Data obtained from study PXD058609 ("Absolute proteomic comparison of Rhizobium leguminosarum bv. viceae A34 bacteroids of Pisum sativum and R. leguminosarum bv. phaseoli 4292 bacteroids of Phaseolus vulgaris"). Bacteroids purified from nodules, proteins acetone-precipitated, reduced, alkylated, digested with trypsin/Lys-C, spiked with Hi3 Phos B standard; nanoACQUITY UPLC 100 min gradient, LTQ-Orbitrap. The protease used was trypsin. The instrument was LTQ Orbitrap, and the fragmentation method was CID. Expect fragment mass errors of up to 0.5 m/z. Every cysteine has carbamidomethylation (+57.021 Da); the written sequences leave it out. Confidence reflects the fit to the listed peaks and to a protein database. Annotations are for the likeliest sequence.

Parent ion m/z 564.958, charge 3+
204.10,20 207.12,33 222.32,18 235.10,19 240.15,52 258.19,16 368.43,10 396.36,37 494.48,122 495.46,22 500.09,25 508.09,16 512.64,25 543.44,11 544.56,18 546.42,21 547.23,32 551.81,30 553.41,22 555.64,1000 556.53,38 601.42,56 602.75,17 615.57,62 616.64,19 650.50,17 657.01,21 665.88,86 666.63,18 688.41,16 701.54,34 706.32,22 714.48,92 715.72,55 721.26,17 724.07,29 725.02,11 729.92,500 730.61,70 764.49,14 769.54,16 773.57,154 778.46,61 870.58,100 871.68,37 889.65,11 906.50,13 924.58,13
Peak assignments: y15^2+ (729.92), y16^2+ (773.57), y10^2+ (494.48), y13^2+ (665.88), y12^2+ (601.42), y14^2+ (701.54), a2 (207.12), y11^2+ (551.81), b7 (706.32), b11^2+ (546.42), y13-H2O^2+ (657.01)
Candidate: FSGAEVDGRGDILAASK
Posterior probability: 99%
Next best: none found
Mods: none | Bonds covered: 8 of 16 | Order not shown by the fragments: G8-D11, I12-K17